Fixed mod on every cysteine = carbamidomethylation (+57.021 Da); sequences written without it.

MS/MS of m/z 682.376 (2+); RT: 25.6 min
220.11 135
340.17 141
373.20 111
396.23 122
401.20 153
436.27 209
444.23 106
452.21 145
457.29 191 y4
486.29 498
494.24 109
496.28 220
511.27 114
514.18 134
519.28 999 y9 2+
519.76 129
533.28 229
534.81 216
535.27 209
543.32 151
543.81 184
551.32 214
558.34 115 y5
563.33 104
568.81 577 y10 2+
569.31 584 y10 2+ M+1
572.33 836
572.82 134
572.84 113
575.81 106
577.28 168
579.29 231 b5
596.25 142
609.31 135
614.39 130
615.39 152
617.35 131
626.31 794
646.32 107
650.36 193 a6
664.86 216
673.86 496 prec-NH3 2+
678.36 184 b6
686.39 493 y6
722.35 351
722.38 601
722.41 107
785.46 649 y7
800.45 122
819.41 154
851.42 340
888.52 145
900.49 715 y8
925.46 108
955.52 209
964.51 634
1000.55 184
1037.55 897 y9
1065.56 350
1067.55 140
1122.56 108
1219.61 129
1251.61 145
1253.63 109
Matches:
- NLVHDVQTGKPR - 99%
Intensity explained: 37%
Neutral mass: 1362.737 Da
Cleavage: one end was not made by the enzyme
Residues the ladder does not order: N1-L2, G9-R12

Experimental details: The sample was taken from Adineta vaga. Experimental condition: material: whole animal soluble protein extract. Enzyme used for proteolysis: trypsin. Measurements were performed with timsTOF Pro as the instrument.